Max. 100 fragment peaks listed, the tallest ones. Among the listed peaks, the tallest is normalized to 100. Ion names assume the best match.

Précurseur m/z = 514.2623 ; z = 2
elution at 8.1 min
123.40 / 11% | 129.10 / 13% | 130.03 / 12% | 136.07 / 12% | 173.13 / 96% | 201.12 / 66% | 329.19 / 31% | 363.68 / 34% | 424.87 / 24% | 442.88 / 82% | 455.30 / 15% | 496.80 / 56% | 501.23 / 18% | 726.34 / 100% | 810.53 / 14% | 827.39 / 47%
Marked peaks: 329.19 y3 +GPR | 501.23 y5 +GD | 726.34 y7 +PQ | 363.68 y7++ | 827.39 y8 +T | 201.12 b2 +TV | 173.13 a2
Potential peptides: {"TVTPQGDGPR": "90%"}
Monoisotopic mass: 1026.5094 Da; Bond coverage: 4 of 9; Residues whose order the peaks leave open: T1-V2, P4-Q5, G6-D7, G8-R10

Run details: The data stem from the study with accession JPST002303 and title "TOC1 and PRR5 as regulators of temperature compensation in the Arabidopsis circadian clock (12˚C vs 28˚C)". The sample was obtained from Arabidopsis thaliana. The study asks how the Arabidopsis circadian clock keeps a period near 24 h across ambient temperatures, focusing on the clock proteins TOC1 and PRR5 and their temperature-dependent degradation by the E3 ligase LKP2. These proteomics runs compare plants at 12 °C and 28 °C. Peptides were generated by digestion with trypsin. Instrument = Orbitrap Exploris 480; fragmentation = HCD.